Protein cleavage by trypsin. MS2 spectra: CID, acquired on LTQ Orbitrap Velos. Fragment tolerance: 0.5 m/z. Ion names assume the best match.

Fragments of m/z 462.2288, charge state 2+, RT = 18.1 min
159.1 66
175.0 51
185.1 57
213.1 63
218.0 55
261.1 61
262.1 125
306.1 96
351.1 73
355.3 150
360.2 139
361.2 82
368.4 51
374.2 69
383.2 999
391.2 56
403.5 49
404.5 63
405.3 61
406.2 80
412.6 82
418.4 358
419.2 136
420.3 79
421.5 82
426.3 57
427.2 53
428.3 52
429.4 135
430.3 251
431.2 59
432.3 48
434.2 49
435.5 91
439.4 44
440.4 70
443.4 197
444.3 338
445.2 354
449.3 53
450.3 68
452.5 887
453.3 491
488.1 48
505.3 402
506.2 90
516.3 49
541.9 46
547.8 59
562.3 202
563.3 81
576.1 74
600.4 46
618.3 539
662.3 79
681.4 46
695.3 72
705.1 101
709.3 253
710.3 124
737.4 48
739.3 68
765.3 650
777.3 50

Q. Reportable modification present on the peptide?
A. Yes, this peptide carries oxidation on M3.

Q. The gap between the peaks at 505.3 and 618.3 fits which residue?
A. Here the gap is 113.0, a match for leucine or isoleucine (L/I) with its residue mass of 113.1.

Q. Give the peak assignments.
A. y2 262.1, y3 361.2, y4 418.4, y5 505.3, y6 618.3, y7 765.3, y7++ 383.2, b2 159.1, b3 306.1, b7 662.3, b8 777.3, y6-H2O 600.4, a4 391.2

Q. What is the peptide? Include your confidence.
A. SAM(ox)LSGVDK - confident

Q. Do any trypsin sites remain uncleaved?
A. Missed sites: 0.

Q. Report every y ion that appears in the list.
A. y2, y3, y4, y5, y6 and y7.

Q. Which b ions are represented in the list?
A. b2, b3, b7 and b8.